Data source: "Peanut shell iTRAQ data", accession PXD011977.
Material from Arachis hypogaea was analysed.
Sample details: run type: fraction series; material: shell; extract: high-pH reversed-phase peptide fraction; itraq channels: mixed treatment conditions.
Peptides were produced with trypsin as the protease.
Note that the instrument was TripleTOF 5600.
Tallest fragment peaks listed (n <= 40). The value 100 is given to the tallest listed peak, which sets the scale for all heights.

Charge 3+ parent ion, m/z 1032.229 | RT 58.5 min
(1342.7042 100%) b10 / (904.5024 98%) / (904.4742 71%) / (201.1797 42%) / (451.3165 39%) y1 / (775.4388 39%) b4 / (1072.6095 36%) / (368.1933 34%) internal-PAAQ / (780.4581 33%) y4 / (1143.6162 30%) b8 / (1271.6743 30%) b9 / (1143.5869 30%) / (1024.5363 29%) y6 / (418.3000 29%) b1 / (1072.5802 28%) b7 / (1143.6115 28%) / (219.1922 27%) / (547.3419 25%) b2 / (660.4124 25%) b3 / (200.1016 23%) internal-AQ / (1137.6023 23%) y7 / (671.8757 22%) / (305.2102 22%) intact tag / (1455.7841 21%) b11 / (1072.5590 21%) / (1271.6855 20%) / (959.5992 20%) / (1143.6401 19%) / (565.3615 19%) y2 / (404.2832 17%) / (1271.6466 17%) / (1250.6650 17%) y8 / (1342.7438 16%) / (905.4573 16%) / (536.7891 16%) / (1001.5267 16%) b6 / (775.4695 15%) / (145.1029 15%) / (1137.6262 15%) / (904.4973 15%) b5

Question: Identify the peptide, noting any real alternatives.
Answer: (+304.21)-IEIDEPAAQAIEFLILDESQNK(+304.21) (0.99)

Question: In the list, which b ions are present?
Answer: b1, b2, b3, b4, b5, b6, b7, b8, b9, b10 and b11.

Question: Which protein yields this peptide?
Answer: Uncharacterized protein (Ahy_B03g062802, A0A444ZVR5), residues 175 to 196.

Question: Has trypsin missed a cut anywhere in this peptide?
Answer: None present.

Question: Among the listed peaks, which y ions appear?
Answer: y1, y2, y4, y6, y7 and y8.